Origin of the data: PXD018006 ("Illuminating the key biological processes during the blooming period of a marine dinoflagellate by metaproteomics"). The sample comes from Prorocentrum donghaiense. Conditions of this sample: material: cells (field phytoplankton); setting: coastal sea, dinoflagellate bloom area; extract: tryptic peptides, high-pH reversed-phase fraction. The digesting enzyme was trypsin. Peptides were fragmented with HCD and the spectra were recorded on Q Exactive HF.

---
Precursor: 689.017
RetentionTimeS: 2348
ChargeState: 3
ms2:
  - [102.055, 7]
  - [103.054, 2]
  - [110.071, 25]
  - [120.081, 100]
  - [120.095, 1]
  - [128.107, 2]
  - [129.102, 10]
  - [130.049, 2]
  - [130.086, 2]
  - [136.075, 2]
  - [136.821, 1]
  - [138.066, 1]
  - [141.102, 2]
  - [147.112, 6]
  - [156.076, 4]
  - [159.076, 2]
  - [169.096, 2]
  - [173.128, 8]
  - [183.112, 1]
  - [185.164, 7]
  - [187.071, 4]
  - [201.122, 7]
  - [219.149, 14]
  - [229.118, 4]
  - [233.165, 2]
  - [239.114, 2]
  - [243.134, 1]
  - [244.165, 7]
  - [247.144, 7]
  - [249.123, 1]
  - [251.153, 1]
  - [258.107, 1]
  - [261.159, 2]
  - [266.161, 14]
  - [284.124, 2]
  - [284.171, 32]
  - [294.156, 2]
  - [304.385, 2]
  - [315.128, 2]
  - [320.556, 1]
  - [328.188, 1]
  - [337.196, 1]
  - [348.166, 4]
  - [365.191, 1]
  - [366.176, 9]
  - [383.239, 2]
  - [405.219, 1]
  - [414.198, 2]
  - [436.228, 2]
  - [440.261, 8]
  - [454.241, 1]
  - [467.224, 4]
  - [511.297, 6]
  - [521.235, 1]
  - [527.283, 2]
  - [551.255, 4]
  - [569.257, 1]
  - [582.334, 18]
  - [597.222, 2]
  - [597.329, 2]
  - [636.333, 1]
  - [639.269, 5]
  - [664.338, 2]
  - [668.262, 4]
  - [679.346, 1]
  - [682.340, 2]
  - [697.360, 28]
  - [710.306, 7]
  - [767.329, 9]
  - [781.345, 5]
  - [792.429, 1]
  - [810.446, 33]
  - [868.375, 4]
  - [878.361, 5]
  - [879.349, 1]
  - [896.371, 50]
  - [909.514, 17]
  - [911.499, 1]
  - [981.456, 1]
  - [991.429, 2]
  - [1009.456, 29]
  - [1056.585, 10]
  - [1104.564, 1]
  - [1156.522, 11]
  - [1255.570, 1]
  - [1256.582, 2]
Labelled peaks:
147.11: y1 +K
284.17: y2 +H
383.24: y3 +V
440.26: y4 +G
511.30: y5 +A
582.33: y6 +A
697.36: y7 +D
810.45: y8 +I
909.51: y9 +V
1056.59: y10 +F
229.12: b2 +DI
366.18: b3 +H
467.22: b4 +T
639.27: b6 +GD
710.31: b7 +A
767.33: b8 +G
896.37: b9 +E
1009.46: b10 +I
1156.52: b11 +F
129.10: y1-H2O
130.09: y1-NH3
266.16: y2-H2O
679.35: y7-H2O
792.43: y8-H2O
348.17: b3-H2O
878.36: b9-H2O
201.12: a2
868.38: a9
981.46: a10
159.08: int. TG
187.07: int. DA
219.15: int. FV-CO
233.17: int. IF-CO
239.11: int. HT
243.13: int. EI
247.14: int. FV
258.11: int. AGE
261.16: int. IF
294.16: int. GVH
315.13: int. DAAG
328.19: int. VID
365.19: int. AGVH
102.06: immonium E
110.07: immonium H
120.08: immonium F
Sequence: DIHTGDAGEIFVIDAAGVHK
Assignment confidence: firm
Also possible: none
Modified residues: none
Elemental formula: C91H141N25O30
Theoretical neutral mass: 2064.0276 Da
Share of listed intensity explained: 85%